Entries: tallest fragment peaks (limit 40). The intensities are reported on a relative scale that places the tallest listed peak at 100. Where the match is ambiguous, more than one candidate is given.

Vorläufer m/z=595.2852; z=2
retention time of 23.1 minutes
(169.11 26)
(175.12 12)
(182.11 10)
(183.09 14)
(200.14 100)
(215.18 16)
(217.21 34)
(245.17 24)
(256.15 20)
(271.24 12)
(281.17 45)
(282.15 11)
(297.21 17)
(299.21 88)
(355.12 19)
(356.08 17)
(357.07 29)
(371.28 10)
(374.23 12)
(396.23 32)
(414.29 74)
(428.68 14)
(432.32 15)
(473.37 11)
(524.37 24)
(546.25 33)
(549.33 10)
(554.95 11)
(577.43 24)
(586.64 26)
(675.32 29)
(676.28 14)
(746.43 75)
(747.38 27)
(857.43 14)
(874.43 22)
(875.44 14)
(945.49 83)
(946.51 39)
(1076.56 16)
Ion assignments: 175.12 is y_1, 217.21 is a_2, 245.17 is b_2, 374.23 is y_3, 428.68 is y_8-H2O^2, 473.37 is y_9^2, 546.25 is y_5, 586.64 is prec-H2O^2, 675.32 is y_6, 676.28 is y_6+i, 746.43 is y_7, 747.38 is y_7+i, 857.43 is y_8-NH3, 874.43 is y_8, 875.44 is y_8+i, 945.49 is y_9, 946.51 is y_9+i, 1076.56 is y_10
Potential peptides:
#1 IMAQAEGDAQR (99%)
PTMs: none; Precursor error: +0.1 ppm; Share of listed intensity explained: 44%; Bonds covered: 8 of 10; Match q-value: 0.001; Precursor neutral mass: 1188.556 Da

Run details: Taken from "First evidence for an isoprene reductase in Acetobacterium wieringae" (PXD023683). The sample: organism: enrichment culture (Acetobacterium wieringae and Comamonas sp.); material: cells; medium: H2/bicarbonate minimal medium; treatment: no isoprene; time: 10 days. Digestion was done with trypsin. The measurements used Orbitrap Fusion Lumos as the mass spectrometer and HCD for fragmentation. Fragment m/z values are accurate only to about 0.5.